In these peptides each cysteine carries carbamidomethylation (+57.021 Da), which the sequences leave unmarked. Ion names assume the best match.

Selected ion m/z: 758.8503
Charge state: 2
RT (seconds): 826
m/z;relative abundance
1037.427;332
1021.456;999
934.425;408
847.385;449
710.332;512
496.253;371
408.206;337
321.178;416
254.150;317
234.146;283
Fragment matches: y2 (234.146), y3 (321.178), y4 (408.206), y7 (710.332), y8 (847.385), y9 (934.425), y10 (1021.456), b5 (496.253), b3-18 (254.150)
Best hit: ASLSHSSHSSQSSSK (near certain)
Modifications: none; Molecular formula: C59H97N21O26; Calculated mass: 1515.6914 Da; Precursor error: -3.5 ppm; Explained intensity: 92%; Bonds covered: 7 of 14; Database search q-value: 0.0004; Protein match: Calcium-activated potassium channel subunit alpha-1 (Kcnma1, Q08460); Residues: 1160-1174; Protein's organism: Mus musculus

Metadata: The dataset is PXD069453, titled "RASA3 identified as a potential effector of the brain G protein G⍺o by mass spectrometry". Organism of origin: Mus musculus. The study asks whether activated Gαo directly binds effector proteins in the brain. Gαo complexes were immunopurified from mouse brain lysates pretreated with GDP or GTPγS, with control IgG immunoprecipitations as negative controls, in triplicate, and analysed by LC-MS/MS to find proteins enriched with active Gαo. The peptides come from proteins digested with trypsin. Acquired on Q Exactive Plus.